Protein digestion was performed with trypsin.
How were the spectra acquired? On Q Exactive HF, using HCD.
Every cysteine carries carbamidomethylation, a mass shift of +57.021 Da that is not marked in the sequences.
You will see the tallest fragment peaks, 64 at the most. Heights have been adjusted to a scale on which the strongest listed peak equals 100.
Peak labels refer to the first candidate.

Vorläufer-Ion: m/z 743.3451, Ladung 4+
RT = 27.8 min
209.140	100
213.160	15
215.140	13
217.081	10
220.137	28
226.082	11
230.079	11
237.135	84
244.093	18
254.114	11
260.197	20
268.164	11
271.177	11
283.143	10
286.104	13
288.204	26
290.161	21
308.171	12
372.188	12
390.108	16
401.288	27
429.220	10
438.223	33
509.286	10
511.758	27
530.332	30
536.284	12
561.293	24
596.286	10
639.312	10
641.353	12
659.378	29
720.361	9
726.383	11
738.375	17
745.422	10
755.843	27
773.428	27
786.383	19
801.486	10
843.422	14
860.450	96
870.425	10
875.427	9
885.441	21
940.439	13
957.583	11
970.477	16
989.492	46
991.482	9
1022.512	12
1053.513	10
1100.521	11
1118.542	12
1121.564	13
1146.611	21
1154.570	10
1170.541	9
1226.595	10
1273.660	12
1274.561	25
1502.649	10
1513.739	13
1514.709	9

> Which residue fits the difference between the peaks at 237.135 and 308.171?
The difference is 71.036, which corresponds to alanine (A), residue mass 71.037.

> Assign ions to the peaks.
  209.140 a2
  217.081 internal DT
  226.082 internal NE-H2O
  230.079 internal ND
  237.135 b2
  244.093 internal NE
  271.177 y2-NH3
  288.204 y2
  290.161 b3-H2O
  308.171 b3
  390.108 internal CND
  401.288 y3
  429.220 b8-H2O 2+
  438.223 b8 2+
  511.758 b9 2+
  530.332 y4
  536.284 b5
  561.293 b10 2+
  659.378 y5
  738.375 b7
  755.843 b13 2+
  843.422 y7-NH3
  860.450 y7
  989.492 y8
  1022.512 b9
  1100.521 y9-H2O
  1118.542 y9

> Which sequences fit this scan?
HVAIDTTHFVCNDLDNEESNEELIR
ID confidence: 0.99

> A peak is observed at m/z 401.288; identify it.
The m/z 401.288 peak is y3, meaning the last 3 residues (LIR), charge 1+.